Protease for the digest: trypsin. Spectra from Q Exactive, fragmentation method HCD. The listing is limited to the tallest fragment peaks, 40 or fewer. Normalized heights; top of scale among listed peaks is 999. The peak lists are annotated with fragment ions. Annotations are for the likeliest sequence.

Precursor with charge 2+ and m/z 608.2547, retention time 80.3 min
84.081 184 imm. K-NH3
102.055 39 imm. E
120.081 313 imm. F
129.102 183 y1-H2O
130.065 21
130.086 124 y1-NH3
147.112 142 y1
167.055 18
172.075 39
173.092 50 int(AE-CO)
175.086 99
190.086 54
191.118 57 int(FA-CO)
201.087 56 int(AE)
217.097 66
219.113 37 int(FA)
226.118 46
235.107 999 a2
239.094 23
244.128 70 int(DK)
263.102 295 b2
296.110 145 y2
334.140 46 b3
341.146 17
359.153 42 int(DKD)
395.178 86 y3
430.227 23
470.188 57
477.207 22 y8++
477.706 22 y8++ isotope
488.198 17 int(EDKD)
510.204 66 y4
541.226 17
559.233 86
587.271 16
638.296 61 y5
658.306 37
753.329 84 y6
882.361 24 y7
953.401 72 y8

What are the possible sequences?
DFAEDKDVC[Methylthio]K
Match confidence: firm, 99%

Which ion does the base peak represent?
The m/z 235.107 peak is a2, meaning the first 2 residues (DF), charge 1+, minus CO.